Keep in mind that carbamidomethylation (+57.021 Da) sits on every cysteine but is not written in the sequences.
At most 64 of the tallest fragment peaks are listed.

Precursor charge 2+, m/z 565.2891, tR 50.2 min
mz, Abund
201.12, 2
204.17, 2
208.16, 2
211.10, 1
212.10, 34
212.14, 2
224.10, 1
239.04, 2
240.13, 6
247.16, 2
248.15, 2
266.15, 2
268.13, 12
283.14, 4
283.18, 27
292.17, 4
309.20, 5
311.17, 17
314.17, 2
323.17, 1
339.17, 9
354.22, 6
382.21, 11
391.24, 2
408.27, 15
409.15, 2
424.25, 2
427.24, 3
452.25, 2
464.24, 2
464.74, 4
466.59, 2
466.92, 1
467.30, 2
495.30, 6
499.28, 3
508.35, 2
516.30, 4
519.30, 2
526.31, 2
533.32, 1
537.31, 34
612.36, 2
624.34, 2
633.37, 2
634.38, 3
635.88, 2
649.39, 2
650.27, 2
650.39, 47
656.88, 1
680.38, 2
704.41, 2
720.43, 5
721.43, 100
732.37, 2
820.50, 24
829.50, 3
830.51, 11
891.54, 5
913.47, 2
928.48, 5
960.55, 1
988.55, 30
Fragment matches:
* 309.20 = y2 +QR[+6.0201]
* 408.27 = y3 +V
* 537.31 = y4 +E
* 650.39 = y5 +L
* 721.43 = y6 +A
* 820.50 = y7 +V
* 891.54 = y8 +A
* 239.04 = b2 +AS[+79.9663]
* 409.15 = b4 +AV
* 292.17 = y2-NH3
* 391.24 = y3-NH3
* 519.30 = y4-H2O
* 704.41 = y6-NH3
* 960.55 = y9-H3PO4
* 212.10 = b3-H3PO4
* 311.17 = b4-H3PO4
* 382.21 = b5-H3PO4
* 495.30 = b6-H3PO4
* 624.34 = b7-H3PO4
* 516.30 = p-H3PO4^2+
* 314.17 = int(ALE)
Ranking:
  AS[+79.9663]AVALEVQR[+6.0201] 99%
Elemental formula: C38[13C]6H79N14O18P
Theoretical neutral mass: 1128.5636 Da
Mass error: +0.1 ppm
Share of listed intensity explained: 64%
Backbone bonds with an ion: 7 of 9
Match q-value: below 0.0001
Protein: Eukaryotic elongation factor 2 kinase (EEF2K, O00418)
Measured neutral mass: 1128.564 Da

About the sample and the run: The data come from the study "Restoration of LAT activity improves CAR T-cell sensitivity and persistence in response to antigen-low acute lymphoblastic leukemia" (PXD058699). Sample: Homo sapiens. The sample: strain: Jurkat (CD22BBz CAR clone) co-incubated with NALM6; material: cells; time: 15 min co-incubation; extract: phosphopeptides (TiO2 and Fe-NTA enrichment); fraction: high pH fraction 5. Protein digestion was performed with trypsin. Instrument: Q Exactive HF-X, HCD.